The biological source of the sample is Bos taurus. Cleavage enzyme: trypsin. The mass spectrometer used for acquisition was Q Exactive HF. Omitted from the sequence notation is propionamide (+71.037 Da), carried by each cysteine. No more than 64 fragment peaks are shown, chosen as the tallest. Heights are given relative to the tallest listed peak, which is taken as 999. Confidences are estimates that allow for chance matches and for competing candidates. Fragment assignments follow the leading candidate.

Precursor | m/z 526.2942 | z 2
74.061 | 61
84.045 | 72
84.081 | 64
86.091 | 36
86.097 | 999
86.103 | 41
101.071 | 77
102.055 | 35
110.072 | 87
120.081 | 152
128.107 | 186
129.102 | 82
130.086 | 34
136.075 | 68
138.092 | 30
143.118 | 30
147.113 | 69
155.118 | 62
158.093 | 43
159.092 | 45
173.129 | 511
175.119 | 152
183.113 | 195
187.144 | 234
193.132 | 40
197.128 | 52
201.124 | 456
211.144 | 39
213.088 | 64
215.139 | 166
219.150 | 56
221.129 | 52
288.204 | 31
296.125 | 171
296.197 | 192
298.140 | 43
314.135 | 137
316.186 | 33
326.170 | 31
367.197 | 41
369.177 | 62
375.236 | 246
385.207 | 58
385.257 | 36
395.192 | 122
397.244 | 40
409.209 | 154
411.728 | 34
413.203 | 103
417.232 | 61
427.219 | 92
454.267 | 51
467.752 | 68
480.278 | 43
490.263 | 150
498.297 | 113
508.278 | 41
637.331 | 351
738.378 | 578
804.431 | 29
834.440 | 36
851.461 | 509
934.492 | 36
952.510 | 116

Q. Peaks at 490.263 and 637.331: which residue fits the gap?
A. The spacing of 147.068 matches phenylalanine (F), whose residue mass is 147.068.

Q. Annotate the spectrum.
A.
| m/z | ion |
|---|---|
| 175.119 | y1 |
| 288.204 | y2 |
| 375.236 | y3 |
| 490.263 | y4 |
| 637.331 | y5 |
| 738.378 | y6 |
| 851.461 | y7 |
| 952.510 | y8 |
| 201.124 | b2 |
| 158.093 | y1-17 |
| 834.440 | y7-17 |
| 417.232 | y7-18^2 |
| 934.492 | y8-18 |
| 467.752 | y8-18^2 |
| 183.113 | b2-18 |
| 296.197 | b3-18 |
| 397.244 | b4-18 |
| 173.129 | a2 |
| 187.144 | int TL-28 |
| 197.128 | int TL-18 |
| 215.139 | int TL |
| 316.186 | int TLT |
| 74.061 | imm. T |
| 86.097 | imm. L/I |
| 120.081 | imm. F |

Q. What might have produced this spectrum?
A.
1. VTLTFDSLR	near certain

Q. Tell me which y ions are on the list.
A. y1, y2, y3, y4, y5, y6, y7 and y8.

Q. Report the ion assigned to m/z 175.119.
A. What appears at m/z 175.119 is y1, namely the last residue (R), charge 1+.

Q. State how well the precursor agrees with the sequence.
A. By calculation the m/z is 526.2928, which means an error of +2.7 ppm.

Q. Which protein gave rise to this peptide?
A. Cubilin (CUBN, F1MKV7), residues 2487 to 2495.